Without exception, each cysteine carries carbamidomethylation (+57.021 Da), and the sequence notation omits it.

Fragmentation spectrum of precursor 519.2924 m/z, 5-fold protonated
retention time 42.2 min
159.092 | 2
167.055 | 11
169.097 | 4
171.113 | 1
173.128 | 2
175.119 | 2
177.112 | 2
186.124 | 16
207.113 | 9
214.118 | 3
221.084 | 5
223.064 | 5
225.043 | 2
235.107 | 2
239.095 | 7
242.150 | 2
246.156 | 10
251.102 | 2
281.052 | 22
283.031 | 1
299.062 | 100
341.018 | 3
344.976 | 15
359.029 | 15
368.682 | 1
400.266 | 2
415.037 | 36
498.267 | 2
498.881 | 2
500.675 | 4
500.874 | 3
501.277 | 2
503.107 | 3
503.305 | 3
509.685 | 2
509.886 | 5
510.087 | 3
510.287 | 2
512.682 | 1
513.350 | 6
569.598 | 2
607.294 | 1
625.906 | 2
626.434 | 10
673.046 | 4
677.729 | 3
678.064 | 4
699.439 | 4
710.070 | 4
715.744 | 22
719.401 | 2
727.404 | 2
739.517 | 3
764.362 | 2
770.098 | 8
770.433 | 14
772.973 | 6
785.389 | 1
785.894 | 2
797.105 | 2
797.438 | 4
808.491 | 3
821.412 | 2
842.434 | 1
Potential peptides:
#1 NVAYNCRVAFFNRQILLIRPK (confidence 99%)
Molecular formula: C118H190N36O28S; Error: -0.6 ppm; Backbone bonds with an ion: 12 of 20; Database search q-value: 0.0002; Precursor neutral mass: 2591.426 Da
Interpreted peaks: 715.744 is y17+++; 186.124 is a2+; 770.433 is y18+++ isotope; 626.434 is y5+; 770.098 is y18+++; 513.350 is y4+; 772.973 is y12++; 699.439 is y11++; 678.064 is y16+++ isotope; 808.491 is y13++; 739.517 is y6+; 677.729 is y16+++; 214.118 is b2+; 625.906 is y10++; 400.266 is y3+

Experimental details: The sample analysed here came from Drosophila melanogaster. Experimental condition: material: ovary; genotype: transgenic Zucchini-TurboID; treatment: bait: Zucchini-TurboID; extract: streptavidin-enriched biotinylated peptides. enzyme=trypsin. Mass spectrometer: Orbitrap Eclipse. Fragmentation method: HCD.